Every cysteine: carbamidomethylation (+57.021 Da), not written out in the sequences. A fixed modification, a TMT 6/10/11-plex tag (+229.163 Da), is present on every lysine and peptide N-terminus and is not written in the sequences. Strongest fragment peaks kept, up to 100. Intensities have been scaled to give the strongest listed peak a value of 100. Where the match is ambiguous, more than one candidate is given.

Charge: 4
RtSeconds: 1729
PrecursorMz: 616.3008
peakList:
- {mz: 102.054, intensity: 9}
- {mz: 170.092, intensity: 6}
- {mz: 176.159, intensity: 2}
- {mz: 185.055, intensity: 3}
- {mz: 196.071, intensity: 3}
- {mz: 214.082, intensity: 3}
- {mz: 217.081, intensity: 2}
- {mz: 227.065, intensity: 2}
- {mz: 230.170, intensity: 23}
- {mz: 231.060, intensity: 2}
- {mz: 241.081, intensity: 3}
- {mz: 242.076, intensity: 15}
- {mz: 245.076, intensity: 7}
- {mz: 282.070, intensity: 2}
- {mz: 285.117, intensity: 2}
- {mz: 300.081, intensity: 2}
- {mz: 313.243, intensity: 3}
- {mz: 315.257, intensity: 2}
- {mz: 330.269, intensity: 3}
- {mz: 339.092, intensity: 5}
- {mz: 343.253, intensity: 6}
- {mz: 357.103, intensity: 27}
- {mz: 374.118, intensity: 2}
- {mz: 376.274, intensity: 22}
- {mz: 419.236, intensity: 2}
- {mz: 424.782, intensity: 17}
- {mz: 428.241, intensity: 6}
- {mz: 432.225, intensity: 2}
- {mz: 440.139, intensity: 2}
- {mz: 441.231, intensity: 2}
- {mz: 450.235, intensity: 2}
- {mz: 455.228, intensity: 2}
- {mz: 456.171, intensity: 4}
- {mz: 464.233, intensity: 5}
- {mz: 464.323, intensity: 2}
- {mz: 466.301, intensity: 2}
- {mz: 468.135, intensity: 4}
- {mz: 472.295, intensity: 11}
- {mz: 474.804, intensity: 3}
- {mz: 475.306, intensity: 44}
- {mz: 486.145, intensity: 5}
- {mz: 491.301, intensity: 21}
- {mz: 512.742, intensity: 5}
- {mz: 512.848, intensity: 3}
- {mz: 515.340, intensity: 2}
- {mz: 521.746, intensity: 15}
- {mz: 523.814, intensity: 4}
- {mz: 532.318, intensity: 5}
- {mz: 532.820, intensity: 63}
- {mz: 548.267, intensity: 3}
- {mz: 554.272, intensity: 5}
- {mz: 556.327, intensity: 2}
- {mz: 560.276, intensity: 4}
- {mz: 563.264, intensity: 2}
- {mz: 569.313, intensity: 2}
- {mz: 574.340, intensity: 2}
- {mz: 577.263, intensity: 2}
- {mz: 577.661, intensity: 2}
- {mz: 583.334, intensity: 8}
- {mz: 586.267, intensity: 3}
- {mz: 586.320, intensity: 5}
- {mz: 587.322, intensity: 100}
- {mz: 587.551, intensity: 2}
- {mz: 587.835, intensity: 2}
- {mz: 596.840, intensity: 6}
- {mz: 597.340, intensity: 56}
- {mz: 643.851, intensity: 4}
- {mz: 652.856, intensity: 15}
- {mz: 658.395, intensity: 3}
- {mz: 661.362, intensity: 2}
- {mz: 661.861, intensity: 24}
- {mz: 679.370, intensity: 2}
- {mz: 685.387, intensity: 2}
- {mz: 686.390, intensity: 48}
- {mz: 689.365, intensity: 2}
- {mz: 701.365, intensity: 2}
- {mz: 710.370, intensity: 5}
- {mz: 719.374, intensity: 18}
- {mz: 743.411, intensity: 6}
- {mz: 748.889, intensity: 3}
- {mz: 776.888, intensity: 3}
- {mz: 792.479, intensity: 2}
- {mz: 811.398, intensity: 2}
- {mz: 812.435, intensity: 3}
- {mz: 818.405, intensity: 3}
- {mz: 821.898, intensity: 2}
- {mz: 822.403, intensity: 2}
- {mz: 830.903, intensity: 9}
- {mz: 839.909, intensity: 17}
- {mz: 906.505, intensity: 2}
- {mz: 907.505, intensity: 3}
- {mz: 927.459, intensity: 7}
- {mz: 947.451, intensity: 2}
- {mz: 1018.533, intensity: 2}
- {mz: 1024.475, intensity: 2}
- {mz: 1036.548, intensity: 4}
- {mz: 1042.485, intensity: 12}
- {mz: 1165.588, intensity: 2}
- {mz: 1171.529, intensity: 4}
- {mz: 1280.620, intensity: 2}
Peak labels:
102.054	Imm-E
217.081	int(DT)
227.065	int(ED-H2O)
230.170	cleaved tag
231.060	int(DD)
245.076	int(ED)
315.257	a1
343.253	b1
374.118	int(DEE)
376.274	y1
424.782	y3^2+
466.301	y4-H2O^2+
472.295	b2
475.306	y4^2+
491.301	y2
523.814	y5-H2O^2+
532.820	y5^2+
556.327	int(DTK-H2O)
569.313	b3-H2O
574.340	int(DTK)
587.322	b3
597.340	y6^2+
652.856	y7-H2O^2+
658.395	a4
661.861	y7^2+
686.390	b4
689.365	int(DTKD)
710.370	y8-H2O^2+
719.374	y8^2+
743.411	b5
776.888	y9^2+
811.398	y10-H3PO4^2+
812.435	b6-H3PO4
839.909	y11-H3PO4^2+
927.459	b7-H3PO4
1042.485	b8-H3PO4
1171.529	b9-H3PO4
Best candidate: IEDVGS(+79.97)DDEEDTKDK (99%)
Modified residues: phosphorylation on S6 | Molecular formula: C91[13C]12H168N20[15N]3O43P | Calculated monoisotopic mass: 2461.1718 Da | Error: +0.9 ppm | Backbone bonds with an ion: 14 of 14 | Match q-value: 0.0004 | Neutral mass: 2461.174 Da | Residues whose order the peaks leave open: none

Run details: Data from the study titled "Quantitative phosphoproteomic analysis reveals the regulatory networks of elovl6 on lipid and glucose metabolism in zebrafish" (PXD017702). Source species: Danio rerio. The sample: material: liver; extract: IMAC phosphopeptide enrichment; tmt mix: wild type and elovl6 knockout livers. The protease here was trypsin. Spectra were recorded on Q Exactive Plus using HCD fragmentation.